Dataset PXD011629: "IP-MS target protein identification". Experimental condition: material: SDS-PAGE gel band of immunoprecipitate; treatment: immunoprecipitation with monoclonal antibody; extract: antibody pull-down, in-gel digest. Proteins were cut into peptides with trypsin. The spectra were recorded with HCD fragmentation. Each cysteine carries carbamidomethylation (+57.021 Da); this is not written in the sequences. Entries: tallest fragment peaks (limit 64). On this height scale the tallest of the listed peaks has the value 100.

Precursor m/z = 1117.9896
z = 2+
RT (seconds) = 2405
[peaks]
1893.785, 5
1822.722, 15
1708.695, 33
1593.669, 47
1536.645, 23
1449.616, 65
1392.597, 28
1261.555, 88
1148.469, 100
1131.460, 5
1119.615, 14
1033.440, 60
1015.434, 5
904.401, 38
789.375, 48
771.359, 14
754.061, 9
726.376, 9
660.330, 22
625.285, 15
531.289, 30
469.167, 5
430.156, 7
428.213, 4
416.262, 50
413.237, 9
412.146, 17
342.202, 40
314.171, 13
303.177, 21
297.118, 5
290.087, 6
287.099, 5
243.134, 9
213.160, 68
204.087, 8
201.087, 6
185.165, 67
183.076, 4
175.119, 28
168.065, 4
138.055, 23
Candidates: {"VLEANDGSGMLDEDEEDLQR": 0.99}
Modified residues: none
Precursor mass error: +0.1 ppm
Share of listed intensity explained: 89%
Backbone bonds with an ion: 18 of 19
Protein match: Ataxin-3 (ATXN3, P54252)
Residues whose order the peaks leave open: V1-L2
Peak annotations:
ion	m/z
y1	175.119
int(EA-H2O)	183.076
a2	185.165
int(EA)	201.087
b2	213.160
int(LE)	243.134
int(NDG)	287.099
y2	303.177
int(LEA)	314.171
b3	342.202
b4	413.237
y3	416.262
int(LEAN)	428.213
int(EAND)	430.156
y4	531.289
b6-NH3	625.285
y5	660.330
y6-H2O	771.359
y6	789.375
y7	904.401
y8-H2O	1015.434
y8	1033.440
y9	1148.469
y10	1261.555
y11	1392.597
y12	1449.616
y13	1536.645
y14	1593.669
y15	1708.695
y17	1893.785